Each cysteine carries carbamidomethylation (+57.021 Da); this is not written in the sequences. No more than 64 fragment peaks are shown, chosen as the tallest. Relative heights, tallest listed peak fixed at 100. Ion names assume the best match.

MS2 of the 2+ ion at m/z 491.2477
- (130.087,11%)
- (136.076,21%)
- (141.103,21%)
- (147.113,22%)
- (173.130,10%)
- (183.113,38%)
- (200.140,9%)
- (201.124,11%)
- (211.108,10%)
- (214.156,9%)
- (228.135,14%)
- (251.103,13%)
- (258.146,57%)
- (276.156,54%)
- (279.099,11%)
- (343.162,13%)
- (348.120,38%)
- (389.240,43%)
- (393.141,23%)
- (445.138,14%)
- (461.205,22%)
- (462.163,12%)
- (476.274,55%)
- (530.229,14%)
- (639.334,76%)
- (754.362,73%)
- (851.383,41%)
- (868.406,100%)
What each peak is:
147.113,y1
276.156,y2
389.240,y3
476.274,y4
639.334,y5
754.362,y6
868.406,y7
228.135,b2
343.162,b3
130.087,y1-NH3
258.146,y2-H2O
851.383,y7-NH3
211.108,b2-NH3
200.140,a2
173.130,SI-CO internal
183.113,SI-H2O internal
201.124,SI internal
251.103,YS internal
279.099,DY internal
393.141,NDY internal
136.076,imm(Y)
Peptide candidates:
#1 LNDYSIEK [0.99]
Chemical formula: C43H68N10O16; Cleavages seen: 7 of 7; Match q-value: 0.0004; Organism: Mus musculus; Order taken from the database: none

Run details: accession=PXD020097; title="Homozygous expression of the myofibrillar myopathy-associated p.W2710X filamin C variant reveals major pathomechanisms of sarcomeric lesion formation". Species of origin: Mus musculus. Laser microdissection of type I and II soleus fiber sarcoplasm; formic acid lysis, reduction/alkylation, tryptic digestion; ~200 ng peptides on UltiMate 3000 nano LC coupled to Q Exactive, label-free DDA; Mascot search, spectral counting. Experimental condition: material: soleus muscle fiber sarcoplasm, laser-microdissected; extract: tryptic digest. The peptides come from proteins digested with trypsin. Spectra were acquired on Q Exactive.